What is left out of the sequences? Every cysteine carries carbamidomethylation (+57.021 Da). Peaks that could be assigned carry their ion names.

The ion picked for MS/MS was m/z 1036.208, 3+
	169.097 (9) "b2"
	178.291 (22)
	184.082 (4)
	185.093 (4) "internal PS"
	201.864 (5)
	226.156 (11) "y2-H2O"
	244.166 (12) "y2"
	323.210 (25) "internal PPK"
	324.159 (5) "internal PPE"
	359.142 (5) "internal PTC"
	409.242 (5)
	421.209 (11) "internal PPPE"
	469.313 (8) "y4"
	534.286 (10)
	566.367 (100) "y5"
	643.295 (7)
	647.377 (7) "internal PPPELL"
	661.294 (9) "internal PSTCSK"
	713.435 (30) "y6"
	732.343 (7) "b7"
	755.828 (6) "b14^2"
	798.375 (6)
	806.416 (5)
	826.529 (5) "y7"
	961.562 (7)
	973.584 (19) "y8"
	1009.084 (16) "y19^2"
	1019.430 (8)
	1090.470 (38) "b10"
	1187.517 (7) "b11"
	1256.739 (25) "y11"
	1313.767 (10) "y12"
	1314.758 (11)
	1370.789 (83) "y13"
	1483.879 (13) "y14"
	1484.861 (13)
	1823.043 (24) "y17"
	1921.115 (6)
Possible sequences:
#1 APSTCSKPTCPPPELLGGPSVFIFPPKPK (99%)
Formula: C143H224N34O39S2 | Calculated mass: 3105.6031 Da | Explained intensity: 82% | Precursor neutral mass: 3105.602 Da | Stretches of unproven order: A1-P2, S3-K7, P8-C10, P13-E14, P19-V21, P26-K27, P28-K29

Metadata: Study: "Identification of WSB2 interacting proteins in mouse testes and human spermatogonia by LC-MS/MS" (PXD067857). The study covers Homo sapiens and Mus musculus. Sample details: material: spermatogonia cell line lysate; treatment: control IgG pull-down. Digestion enzyme: trypsin. MS/MS acquired on Orbitrap Fusion Lumos. Fragment peaks have been charge-reduced to 1+ wherever their charge could be determined.